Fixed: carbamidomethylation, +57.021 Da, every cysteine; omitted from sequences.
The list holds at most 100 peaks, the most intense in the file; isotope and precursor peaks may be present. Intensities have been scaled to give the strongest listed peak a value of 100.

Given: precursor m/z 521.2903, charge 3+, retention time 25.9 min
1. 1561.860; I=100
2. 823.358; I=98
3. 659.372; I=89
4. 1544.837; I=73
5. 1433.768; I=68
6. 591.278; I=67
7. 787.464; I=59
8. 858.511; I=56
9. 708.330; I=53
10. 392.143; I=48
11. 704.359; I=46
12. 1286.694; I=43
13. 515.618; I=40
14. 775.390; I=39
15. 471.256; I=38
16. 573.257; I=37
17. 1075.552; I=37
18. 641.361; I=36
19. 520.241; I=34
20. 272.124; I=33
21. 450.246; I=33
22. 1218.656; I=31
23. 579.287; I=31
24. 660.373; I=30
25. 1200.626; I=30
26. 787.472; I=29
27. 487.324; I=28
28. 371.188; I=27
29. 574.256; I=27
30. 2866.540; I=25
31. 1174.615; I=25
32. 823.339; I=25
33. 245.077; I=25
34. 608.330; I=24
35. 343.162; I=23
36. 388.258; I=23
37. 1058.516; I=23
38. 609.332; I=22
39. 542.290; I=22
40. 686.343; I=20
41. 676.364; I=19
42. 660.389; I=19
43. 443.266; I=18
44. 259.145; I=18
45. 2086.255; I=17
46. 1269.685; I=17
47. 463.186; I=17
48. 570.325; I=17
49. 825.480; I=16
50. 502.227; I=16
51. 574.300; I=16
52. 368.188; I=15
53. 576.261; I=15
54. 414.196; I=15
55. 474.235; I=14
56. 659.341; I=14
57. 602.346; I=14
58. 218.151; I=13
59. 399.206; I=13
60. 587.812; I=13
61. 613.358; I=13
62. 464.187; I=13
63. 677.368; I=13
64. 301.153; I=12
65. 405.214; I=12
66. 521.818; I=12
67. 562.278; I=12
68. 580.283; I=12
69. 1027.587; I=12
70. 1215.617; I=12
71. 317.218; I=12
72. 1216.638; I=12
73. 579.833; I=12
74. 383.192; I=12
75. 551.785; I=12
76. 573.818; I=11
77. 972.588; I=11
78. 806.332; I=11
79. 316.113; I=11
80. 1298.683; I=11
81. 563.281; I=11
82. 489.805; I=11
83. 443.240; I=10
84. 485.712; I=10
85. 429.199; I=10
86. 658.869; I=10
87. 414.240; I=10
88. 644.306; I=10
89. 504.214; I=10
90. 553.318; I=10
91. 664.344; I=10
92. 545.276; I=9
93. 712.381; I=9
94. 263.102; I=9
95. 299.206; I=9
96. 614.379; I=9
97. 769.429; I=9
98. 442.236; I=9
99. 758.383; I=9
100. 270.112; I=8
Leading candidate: KFEDAIAKGDVAVAK
Conf.: secure, 99%
Modifications: none
Elemental formula: C70H116N18O22
Mass error: -1.3 ppm
Explained intensity: 55%
From protein: Small ribosomal subunit protein bS20 (rpsT, B8GWW4)
Organism: Caulobacter vibrioides
Precursor neutral mass: 1560.849 Da
Identified fragments: 218.151 y2 | 245.077 int ED | 259.145 b2-17 | 272.124 int GDV | 299.206 y3-18 | 301.153 int KGD | 316.113 int EDA | 317.218 y3 | 343.162 int GDVA | 388.258 y4 | 392.143 int FED | 405.214 b3 | 429.199 int EDAI | 443.240 b8-18(2+) | 487.324 y5 | 502.227 b4-18 | 515.618 precursor-17(3+) | 563.281 a5 | 570.325 y12-18(2+) | 573.257 b5-18 | 574.256 b5-18 M+1 | 579.287 b11-17(2+) | 587.812 b11(2+) | 591.278 b5 | 602.346 y6 | 641.361 y7-18 | 659.372 y7 | 660.373 y7 M+1 | 664.344 b13-17(2+) | 676.364 a6 | 677.368 a6 M+1 | 686.343 b6-18 | 704.359 b6 | 758.383 b7-17 | 775.390 b7 | 787.464 y8 | 858.511 y9 | 1058.516 b10-17 | 1075.552 b10 | 1174.615 b11 | 1269.685 y13-17 | 1286.694 y13 | 1433.768 y14 | 1561.860 precursor
Probable second peptide in the scan: AFDEEFQR, charge 2, m/z 521.24; its peaks: 450.246 y3 | 463.186 b4 | 708.330 y5 | 823.358 y6

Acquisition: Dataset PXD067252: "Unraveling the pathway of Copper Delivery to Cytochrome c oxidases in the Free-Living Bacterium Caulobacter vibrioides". organism=Caulobacter vibrioides NA1000. Recorded for this sample: strain: NA1000; material: whole cells. enzyme=trypsin. What were the spectra measured on? timsTOF Pro.